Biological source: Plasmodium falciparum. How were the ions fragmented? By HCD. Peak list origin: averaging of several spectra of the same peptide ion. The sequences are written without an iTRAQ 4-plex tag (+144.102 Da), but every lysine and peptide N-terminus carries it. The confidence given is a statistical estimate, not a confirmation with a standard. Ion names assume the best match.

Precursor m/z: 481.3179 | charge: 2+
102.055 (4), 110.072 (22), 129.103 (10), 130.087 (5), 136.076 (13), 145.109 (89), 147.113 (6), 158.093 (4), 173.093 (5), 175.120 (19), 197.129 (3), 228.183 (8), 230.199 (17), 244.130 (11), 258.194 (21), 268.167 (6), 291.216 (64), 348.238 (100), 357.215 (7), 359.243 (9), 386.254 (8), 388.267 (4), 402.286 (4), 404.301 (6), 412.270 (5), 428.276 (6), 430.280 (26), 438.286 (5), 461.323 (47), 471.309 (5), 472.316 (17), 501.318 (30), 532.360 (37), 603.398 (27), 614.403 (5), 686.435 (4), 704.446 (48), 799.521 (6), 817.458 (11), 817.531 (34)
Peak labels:
145.109 → cleaved tag
173.093 → int(TA)
230.199 → a1+
244.130 → int(TAA)
258.194 → b1+
291.216 → y1+
348.238 → y2+
357.215 → int(TAAI)
359.243 → b2+
402.286 → a3+
412.270 → b3-H2O+
430.280 → b3+
461.323 → y3+
472.316 → prec-H2O++
501.318 → b4+
532.360 → y4+
603.398 → y5+
614.403 → b5+
686.435 → y6-H2O+
704.446 → y6+
ID: LTAAIGK
ID confidence: 99%
Also possible: none close
Modified residues: only the fixed ones
Calculated mass: 960.6212 Da
Matched intensity: 76%
Cleavages seen: 6 of 6
Taxon: Plasmodium falciparum
Order taken from the database: none